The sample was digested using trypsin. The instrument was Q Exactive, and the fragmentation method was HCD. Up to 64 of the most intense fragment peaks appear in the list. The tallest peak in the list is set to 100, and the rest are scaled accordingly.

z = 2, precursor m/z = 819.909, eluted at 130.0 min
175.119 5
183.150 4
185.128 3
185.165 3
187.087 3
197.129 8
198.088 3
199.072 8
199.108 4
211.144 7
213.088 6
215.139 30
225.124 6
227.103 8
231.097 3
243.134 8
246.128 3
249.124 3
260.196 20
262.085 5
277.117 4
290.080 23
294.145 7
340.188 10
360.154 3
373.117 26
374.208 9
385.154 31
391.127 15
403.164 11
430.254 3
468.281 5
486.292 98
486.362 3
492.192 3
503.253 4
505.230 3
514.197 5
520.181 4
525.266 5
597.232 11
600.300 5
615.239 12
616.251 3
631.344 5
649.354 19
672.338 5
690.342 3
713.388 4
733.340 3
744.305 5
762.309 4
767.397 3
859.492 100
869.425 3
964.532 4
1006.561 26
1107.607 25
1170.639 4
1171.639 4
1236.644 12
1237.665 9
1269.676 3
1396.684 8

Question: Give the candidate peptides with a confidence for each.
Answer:
1. ELC(cam)ETFPLYPELK - 0.99

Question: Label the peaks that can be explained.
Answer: 183.150 PL-CO internal, 199.108 PE-CO internal, 211.144 PL internal, 213.088 ET-H2O internal, 215.139 a2, 225.124 b2-H2O, 227.103 PE internal, 231.097 ET internal, 243.134 b2, 249.124 TF internal, 260.196 y2, 262.085 C(cam)E-CO internal, 290.080 C(cam)E internal, 340.188 PEL internal, 373.117 C(cam)ET-H2O internal, 374.208 PLY internal, 385.154 b3-H2O, 391.127 C(cam)ET internal, 403.164 b3, 430.254 y7^2, 468.281 y4-H2O, 486.292 y4, 503.253 LYPE internal, 514.197 b4-H2O, 600.300 PLYPE internal, 615.239 b5-H2O, 631.344 y5-H2O, 649.354 y5, 713.388 PLYPEL internal, 762.309 b6-H2O, 859.492 y7, 1006.561 y8, 1107.607 y9, 1236.644 y10, 1396.684 y11

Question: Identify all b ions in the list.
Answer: b2 and b3.

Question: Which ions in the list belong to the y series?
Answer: y2, y4, y5, y7, y8, y9, y10 and y11.